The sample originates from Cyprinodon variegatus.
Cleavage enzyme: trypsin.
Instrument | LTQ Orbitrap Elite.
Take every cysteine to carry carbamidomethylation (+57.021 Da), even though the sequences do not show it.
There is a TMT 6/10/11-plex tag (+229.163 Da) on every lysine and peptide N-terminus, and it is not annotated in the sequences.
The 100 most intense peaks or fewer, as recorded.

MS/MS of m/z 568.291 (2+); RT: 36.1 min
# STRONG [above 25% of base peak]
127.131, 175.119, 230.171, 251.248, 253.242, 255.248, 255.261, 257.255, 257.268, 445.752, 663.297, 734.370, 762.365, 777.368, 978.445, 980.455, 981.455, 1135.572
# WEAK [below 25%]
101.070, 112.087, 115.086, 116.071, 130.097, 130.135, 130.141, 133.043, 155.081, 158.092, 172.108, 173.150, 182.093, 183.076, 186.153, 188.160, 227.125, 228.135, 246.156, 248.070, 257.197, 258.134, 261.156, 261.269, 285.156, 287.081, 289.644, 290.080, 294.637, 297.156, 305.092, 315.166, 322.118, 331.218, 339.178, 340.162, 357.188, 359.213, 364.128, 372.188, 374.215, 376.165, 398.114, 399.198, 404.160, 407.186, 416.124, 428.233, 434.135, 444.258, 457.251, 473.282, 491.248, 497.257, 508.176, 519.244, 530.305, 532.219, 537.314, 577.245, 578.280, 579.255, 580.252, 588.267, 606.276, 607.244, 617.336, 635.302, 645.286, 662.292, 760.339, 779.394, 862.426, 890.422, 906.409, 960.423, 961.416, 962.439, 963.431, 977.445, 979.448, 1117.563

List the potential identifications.
* ECSGVQAR - secure, 99%

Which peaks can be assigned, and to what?
101.070 imm Q; 112.087 imm R-NH3; 127.131 tag reporter; 130.135 tag reporter; 130.141 tag reporter; 133.043 imm C(cam); 158.092 y1-NH3; 175.119 y1; 230.171 cleaved tag; 246.156 y2; 285.156 internal GVQ; 287.081 internal CSG-H2O; 305.092 internal CSG; 331.218 a1; 357.188 y3-NH3; 359.213 b1; 372.188 internal SGVQ; 374.215 y3; 404.160 internal CSGV; 473.282 y4; 491.248 a2; 519.244 b2; 530.305 y5; 578.280 a3; 588.267 b3-H2O; 606.276 b3; 617.336 y6; 635.302 a4; 645.286 b4-H2O; 663.297 b4; 734.370 a5; 760.339 y7-NH3; 762.365 b5; 777.368 y7; 862.426 a6; 890.422 b6; 1135.572 parent

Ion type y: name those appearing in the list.
y1, y2, y3, y4, y5, y6 and y7.

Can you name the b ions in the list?
b1, b2, b3, b4, b5 and b6.

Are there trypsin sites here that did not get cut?
Zero missed sites.

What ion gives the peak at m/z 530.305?
m/z 530.305 corresponds to y5, i.e. the last 5 residues (GVQAR), charge 1+.